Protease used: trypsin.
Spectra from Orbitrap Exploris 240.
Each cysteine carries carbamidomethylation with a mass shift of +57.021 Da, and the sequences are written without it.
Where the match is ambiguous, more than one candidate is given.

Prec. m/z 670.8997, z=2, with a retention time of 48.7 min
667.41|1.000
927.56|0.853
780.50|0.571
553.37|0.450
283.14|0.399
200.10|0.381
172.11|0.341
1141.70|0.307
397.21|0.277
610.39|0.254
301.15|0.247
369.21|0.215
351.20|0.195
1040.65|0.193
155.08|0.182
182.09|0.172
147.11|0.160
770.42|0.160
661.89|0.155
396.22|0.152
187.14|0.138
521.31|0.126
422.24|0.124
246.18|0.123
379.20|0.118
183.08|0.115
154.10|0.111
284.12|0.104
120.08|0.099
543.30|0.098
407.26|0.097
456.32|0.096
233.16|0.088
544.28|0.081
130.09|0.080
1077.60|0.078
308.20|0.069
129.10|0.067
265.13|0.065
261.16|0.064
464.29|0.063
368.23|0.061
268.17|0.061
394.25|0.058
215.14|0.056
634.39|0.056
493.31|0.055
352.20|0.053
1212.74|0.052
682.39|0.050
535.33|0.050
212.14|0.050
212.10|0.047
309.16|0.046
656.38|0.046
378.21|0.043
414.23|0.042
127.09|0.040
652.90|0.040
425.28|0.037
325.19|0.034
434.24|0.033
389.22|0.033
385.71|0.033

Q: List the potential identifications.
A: QATIFLGGPPLVK (confidence 0.99)

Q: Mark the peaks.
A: 147.11 [y1], 246.18 [y2], 456.32 [y4], 553.37 [y5], 610.39 [y6], 667.41 [y7], 780.50 [y8], 927.56 [y9], 464.29 [y9++], 1040.65 [y10], 1141.70 [y11], 1212.74 [y12], 200.10 [b2], 301.15 [b3], 414.23 [b4], 129.10 [y1-H2O], 130.09 [y1-NH3], 182.09 [b2-H2O], 183.08 [b2-NH3], 283.14 [b3-H2O], 284.12 [b3-NH3], 396.22 [b4-H2O], 397.21 [b4-NH3], 543.30 [b5-H2O], 544.28 [b5-NH3], 656.38 [b6-H2O], 770.42 [b8-H2O], 1077.60 [b11-H2O], 172.11 [a2], 661.89 [precursor-H2O++], 127.09 [internal GP-CO], 155.08 [internal GP], 187.14 [internal TI-CO], 212.10 [internal GGP], 215.14 [internal TI], 233.16 [internal IF-CO], 261.16 [internal IF], 308.20 [internal PPL], 309.16 [internal GGPP], 325.19 [internal LGGP], 407.26 [internal PPLV], 120.08 [Imm-F]

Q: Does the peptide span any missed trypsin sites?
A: No, none.

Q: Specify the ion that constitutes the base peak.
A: m/z 667.41 is labelled y7, which refers to the last 7 residues (GGPPLVK), charge 1+.

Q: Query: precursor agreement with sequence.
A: Referenced to the computed m/z of 670.9005, the error is -1.1 ppm.

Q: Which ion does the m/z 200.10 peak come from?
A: The signal at m/z 200.10 corresponds to b2, namely the first 2 residues (QA), charge 1+.